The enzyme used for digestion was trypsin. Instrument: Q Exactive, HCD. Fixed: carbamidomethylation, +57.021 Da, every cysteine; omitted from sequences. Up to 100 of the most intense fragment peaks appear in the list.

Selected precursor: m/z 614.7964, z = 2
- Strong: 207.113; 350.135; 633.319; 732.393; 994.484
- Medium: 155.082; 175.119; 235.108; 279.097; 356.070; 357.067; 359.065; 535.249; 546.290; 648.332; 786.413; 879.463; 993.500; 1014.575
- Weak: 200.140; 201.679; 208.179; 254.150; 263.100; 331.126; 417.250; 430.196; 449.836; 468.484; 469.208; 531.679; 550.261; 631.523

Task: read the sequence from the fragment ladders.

For precursor m/z 614.7964 and charge 2+: neutral mass 1227.578 Da.

The y series goes from the C-terminus, and its starting value is water plus a proton (19.018):
y1 175.119: +156.101 = R
y3 417.250: +242.131 = tentatively E + L/I, or K + N, order unknown
y4 546.290: +129.040 = possibly E
y5 633.319: +87.029 = S
y6 732.393: +99.074 = V
y7 879.463: +147.070 = F
y8 994.484: +115.021 = D
Between the last y ion and the whole peptide (MH+): 234.10 = tentatively A + Y, or F + S, or H + P, order unknown

b fragments, read from the N-terminus, starting with one proton (1.007):
b2 235.108: +234.101 = tentatively A + Y, or F + S, or H + P, order unknown
b3 350.135: +115.027 = D

Result: [234.101 Da]DFVS[129.040 Da][242.131 Da]R, incomplete where a mass is shown.

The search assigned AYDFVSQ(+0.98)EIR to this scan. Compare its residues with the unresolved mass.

234.101: AY, 234.100 by calculation
129.040: Q(+0.98), 129.043 by calculation
242.131: EI, 242.127 by calculation
Peptide mass: 1227.577 Da (calculated).

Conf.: 98%
Marked peaks: 175.12 y1, 417.25 y3, 546.29 y4, 633.32 y5, 732.39 y6, 879.46 y7, 994.48 y8, 235.11 b2, 350.14 b3, 207.11 a2, 279.10 YD internal